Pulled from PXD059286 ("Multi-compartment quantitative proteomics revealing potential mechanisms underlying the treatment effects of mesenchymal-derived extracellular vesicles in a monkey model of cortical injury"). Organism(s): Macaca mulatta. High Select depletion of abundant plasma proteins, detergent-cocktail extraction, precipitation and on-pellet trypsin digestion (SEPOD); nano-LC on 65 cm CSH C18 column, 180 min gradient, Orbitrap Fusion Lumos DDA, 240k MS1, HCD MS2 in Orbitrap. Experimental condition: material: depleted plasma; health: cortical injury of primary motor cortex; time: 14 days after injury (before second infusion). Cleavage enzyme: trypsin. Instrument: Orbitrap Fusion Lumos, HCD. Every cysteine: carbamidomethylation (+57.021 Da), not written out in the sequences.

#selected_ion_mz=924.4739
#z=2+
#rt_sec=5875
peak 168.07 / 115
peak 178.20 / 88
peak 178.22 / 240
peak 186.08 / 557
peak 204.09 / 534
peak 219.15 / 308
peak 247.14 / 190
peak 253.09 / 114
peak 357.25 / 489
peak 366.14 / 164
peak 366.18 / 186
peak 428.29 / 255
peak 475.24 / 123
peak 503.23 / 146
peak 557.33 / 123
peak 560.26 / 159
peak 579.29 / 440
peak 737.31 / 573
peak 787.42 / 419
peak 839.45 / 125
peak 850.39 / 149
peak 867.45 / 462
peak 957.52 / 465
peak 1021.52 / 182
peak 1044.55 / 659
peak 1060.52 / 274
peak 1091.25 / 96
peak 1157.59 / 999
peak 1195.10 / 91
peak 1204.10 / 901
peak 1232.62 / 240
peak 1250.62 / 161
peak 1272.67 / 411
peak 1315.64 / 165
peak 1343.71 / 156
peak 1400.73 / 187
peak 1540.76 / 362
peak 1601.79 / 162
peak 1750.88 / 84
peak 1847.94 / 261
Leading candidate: VFSNGADLSGITEEAPLK
Assignment confidence: almost certain, 99%
Mods: none; Formula: C81H130N20O29; Calculated mass: 1846.9313 Da; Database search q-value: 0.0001; Measured neutral mass: 1846.933 Da
Fragment assignments: a2 (219.15), b2 (247.14), y3 (357.25), y4 (428.29), y5 (557.33), y7 (787.42), y9 (957.52), y10 (1044.55), y12 (1272.67), y13 (1343.71), y14 (1400.73), y16 (1601.79), precursor (1847.94)